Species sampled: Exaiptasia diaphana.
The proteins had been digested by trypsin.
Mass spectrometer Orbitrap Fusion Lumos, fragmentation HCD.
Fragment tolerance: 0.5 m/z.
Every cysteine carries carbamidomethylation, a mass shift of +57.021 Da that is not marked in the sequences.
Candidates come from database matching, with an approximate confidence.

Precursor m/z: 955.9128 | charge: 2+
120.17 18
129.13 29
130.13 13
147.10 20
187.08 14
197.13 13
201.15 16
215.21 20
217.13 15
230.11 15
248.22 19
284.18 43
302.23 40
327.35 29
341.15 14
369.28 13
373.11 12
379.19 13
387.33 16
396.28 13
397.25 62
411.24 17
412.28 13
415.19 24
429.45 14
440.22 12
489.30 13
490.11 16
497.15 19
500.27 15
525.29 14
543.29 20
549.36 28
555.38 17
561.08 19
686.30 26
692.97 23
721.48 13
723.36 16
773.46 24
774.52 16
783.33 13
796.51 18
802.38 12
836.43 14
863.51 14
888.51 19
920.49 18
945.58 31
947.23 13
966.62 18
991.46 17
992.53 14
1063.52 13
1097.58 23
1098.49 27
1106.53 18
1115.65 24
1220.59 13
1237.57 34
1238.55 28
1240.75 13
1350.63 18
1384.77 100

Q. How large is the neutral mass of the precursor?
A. 1909.811 Da. Working: subtract the proton mass 1.00728 from the m/z, then multiply by 2.

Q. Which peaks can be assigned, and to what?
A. 147.10 (y_1); 248.22 (y_2); 549.36 (y_4); 686.30 (y_5); 773.46 (y_6); 1106.53 (y_9); 1237.57 (y_10); 1350.63 (y_11); 129.13 (b_2); 561.08 (b_6); 230.11 (y_2-H2O); 1220.59 (y_10-NH3); 543.29 (b_6-H2O); 920.49 (y_7 or b_9); 991.46 (y_8 or b_10); 947.23 (parent-H2O^2); 120.17 (F immonium); 1238.55 (y_10+i)

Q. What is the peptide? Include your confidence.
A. AGSESEIMDAFSHWDTK - very high, 99%

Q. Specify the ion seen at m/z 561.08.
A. m/z 561.08 = b_6; the first 6 residues (AGSESE), charge 1+.